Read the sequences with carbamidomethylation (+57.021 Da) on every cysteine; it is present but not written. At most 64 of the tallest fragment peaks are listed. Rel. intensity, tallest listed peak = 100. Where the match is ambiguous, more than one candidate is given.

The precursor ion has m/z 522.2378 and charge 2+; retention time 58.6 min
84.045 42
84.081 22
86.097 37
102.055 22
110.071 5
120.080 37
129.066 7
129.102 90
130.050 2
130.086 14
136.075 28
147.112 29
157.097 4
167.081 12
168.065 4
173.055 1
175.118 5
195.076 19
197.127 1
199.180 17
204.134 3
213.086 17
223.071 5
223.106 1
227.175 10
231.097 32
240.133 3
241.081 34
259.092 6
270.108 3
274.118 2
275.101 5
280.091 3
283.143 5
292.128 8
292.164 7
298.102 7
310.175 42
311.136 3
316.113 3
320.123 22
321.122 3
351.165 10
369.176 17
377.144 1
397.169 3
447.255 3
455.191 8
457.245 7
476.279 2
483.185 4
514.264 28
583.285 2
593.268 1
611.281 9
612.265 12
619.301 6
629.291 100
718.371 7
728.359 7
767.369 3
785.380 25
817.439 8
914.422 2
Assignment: EEGVN(+0.98)GFYK
Probability correct: 0.99
Alternatives: nothing close
Mods: deamidation on N5
Monoisotopic mass: 1042.4607 Da
Error: +0.3 ppm
What each peak is: 84.045 -> immonium E-H2O; 84.081 -> immonium K-NH3; 102.055 -> a1; 120.080 -> immonium F; 129.102 -> y1-H2O; 130.086 -> y1-NH3; 136.075 -> immonium Y; 147.112 -> y1; 157.097 -> internal-GV; 173.055 -> internal-N(+0.98)G; 231.097 -> a2; 241.081 -> b2-H2O; 259.092 -> b2; 283.143 -> internal-FY-CO; 292.164 -> y2-H2O; 298.102 -> b3-H2O; 310.175 -> y2; 311.136 -> internal-FY; 316.113 -> b3; 320.123 -> internal-N(+0.98)GF; 397.169 -> b4-H2O; 457.245 -> y3; 483.185 -> internal-N(+0.98)GFY; 514.264 -> y4; 612.265 -> y5-NH3; 629.291 -> y5; 728.359 -> y6; 785.380 -> y7; 914.422 -> y8

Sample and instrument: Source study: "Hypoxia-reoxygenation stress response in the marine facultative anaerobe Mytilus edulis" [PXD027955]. The sample originates from Mytilus edulis. Sample conditions: material: digestive gland mitochondria; extract: phosphoprotein enrichment; treatment: normoxic control. Peptides were produced with trypsin as the protease. The instrument used was Q Exactive.